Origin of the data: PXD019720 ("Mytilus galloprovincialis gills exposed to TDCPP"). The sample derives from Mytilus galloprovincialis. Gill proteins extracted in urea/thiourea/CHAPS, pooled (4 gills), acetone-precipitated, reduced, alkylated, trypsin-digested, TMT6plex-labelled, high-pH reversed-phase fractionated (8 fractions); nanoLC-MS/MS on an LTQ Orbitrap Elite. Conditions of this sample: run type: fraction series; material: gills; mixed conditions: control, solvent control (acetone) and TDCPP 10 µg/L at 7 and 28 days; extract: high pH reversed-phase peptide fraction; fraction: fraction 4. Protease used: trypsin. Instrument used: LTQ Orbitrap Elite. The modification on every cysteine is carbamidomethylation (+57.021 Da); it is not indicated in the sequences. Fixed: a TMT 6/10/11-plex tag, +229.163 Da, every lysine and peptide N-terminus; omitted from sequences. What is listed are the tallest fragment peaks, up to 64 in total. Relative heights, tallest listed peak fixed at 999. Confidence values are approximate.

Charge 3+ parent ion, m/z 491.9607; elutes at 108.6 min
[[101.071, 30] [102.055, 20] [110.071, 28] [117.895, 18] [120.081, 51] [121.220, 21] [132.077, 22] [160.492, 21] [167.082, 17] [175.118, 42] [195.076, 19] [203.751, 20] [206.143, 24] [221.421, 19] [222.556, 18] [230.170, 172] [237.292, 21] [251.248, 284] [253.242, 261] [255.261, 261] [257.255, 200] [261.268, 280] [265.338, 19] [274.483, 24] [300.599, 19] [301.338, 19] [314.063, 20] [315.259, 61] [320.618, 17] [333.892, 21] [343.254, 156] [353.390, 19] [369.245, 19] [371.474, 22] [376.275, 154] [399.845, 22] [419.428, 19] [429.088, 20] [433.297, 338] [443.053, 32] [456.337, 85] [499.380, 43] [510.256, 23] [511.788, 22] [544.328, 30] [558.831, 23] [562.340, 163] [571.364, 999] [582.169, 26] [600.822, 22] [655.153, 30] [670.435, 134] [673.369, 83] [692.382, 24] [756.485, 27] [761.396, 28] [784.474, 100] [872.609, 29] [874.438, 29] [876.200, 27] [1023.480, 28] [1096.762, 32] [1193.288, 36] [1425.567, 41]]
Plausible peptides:
* ILDVNQEGK [99%]
Formula: C59[13C]8H114N14[15N]2O20
Calculated mass: 1472.8604 Da
Intensity explained: 52%
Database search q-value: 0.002
Neutral mass: 1472.860 Da
Stretches of unproven order: none
Fragment matches: [(101.071, "Imm-Q"), (102.055, "Imm-E"), (230.170, "cleaved tag"), (315.259, "a1"), (343.254, "b1"), (376.275, "y1"), (433.297, "y2"), (456.337, "b2"), (544.328, "y3-H2O"), (562.340, "y3"), (571.364, "b3"), (670.435, "b4"), (673.369, "y4-NH3"), (756.485, "a5"), (784.474, "b5")]